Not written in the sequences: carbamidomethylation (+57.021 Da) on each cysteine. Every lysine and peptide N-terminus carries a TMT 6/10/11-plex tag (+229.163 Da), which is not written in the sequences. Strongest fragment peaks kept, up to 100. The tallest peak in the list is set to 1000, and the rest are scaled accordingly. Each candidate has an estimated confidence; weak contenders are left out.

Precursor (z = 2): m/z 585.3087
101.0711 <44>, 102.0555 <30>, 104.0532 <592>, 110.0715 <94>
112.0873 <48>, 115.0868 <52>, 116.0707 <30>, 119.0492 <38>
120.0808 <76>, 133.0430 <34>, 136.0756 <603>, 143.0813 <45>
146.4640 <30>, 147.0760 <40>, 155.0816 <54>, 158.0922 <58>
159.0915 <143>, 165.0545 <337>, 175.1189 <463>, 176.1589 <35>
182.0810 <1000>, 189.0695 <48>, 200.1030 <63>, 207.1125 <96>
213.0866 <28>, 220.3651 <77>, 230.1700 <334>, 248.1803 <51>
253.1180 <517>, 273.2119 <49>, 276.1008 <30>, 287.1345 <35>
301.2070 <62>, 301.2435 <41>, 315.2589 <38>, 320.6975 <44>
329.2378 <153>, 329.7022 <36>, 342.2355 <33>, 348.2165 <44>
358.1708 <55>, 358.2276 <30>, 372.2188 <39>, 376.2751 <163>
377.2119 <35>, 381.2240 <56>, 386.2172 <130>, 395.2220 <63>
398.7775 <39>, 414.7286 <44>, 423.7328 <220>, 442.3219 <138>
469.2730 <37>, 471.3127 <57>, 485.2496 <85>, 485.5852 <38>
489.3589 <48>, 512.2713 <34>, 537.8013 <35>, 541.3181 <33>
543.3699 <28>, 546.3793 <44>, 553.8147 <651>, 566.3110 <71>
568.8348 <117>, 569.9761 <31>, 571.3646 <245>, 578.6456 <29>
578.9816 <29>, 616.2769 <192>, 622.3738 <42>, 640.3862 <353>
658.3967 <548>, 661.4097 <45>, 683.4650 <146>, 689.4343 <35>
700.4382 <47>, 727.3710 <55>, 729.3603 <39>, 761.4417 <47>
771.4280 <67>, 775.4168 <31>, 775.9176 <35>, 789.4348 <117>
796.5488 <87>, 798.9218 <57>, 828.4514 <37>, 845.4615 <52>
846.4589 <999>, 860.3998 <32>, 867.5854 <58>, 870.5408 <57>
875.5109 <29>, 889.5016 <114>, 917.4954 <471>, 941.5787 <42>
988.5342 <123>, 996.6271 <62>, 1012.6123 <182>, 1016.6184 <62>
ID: VLESMGAAY
Match probability: 0.99
Molecular formula: C49[13C]4H85N10[15N]O16S | Intensity explained: 54% | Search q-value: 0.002 | Precursor neutral mass: 1168.603 Da
Peak labels: 102.0555 [E immonium]; 104.0532 [M immonium]; 115.0868 [internal AA-CO]; 136.0756 [Y immonium]; 143.0813 [internal AA]; 182.0810 [y1]; 189.0695 [internal MG]; 200.1030 [internal GAA]; 230.1700 [tag ion]; 253.1180 [y2]; 276.1008 [internal SMG]; 301.2435 [a1]; 329.2378 [b1]; 442.3219 [b2]; 543.3699 [a3]; 571.3646 [b3]; 640.3862 [b4-H2O]; 658.3967 [b4]; 761.4417 [a5]; 771.4280 [b5-H2O]; 789.4348 [b5]; 828.4514 [b6-H2O]; 846.4589 [b6]; 889.5016 [a7]; 917.4954 [b7]; 988.5342 [b8]

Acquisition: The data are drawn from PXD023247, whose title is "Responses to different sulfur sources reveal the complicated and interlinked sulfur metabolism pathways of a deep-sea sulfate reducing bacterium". The sample was sourced from Oceanidesulfovibrio marinus. Conditions of this sample: run type: fraction series; strain: CS1; material: cells. Proteins were subjected to digestion with trypsin. MS2 spectra: HCD, acquired on Q Exactive Plus.